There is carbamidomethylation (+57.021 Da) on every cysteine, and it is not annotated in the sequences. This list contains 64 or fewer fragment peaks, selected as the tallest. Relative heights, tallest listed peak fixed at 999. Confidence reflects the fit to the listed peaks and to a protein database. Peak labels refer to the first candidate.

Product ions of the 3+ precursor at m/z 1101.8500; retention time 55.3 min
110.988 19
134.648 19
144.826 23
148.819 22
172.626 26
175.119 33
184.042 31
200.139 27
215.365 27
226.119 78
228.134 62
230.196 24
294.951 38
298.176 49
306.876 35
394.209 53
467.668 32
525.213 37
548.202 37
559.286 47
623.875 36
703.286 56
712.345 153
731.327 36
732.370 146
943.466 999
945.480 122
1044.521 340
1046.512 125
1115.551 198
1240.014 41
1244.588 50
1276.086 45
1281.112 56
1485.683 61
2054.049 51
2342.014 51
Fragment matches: y1 +R (175.119); y6 (732.370); y8 +PN (943.466); y9 +T (1044.521); y10 +A (1115.551); y11 +E (1244.588); b3 +GGI (228.134); b7 (712.345); a3 (200.139); internal QP (226.119); internal PGGYAL (559.286)
Match: GGIQPQMPGGYALSQPVSCMEATPNPMESLR
Reliability: fairly high
PTMs: only the fixed ones; Cleavages seen: 8 of 30; Protein match: Stabilizer of axonemal microtubules 4 (SAXO4, Q7Z5V6); Position in protein: 365-395; Species: Homo sapiens

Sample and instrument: The sample derives from Homo sapiens. Protease: trypsin. Acquired with HCD fragmentation.